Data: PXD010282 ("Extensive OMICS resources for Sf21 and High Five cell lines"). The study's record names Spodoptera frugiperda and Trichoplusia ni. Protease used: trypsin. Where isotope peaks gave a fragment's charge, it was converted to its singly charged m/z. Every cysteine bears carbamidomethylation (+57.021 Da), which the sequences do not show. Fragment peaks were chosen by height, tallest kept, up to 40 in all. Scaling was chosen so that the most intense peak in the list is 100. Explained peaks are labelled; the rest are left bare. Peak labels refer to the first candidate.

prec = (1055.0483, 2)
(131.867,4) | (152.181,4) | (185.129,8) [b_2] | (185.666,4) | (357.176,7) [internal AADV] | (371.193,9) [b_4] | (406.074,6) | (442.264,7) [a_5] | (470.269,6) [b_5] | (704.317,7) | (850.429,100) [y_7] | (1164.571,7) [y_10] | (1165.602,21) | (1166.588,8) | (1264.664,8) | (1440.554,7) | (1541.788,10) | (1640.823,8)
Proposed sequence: LAADVVNYVNSLPEYSNIK [0.90]
Chemical formula: C95H149N23O31
Monoisotopic mass: 2108.0790 Da
Matched intensity: 63%
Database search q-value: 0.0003
Taxon: Trichoplusia ni
Neutral mass: 2108.082 Da
Order not fixed by the main ion series: L1-A2, A3-D4, V6-V9, N10-L12, P13-K19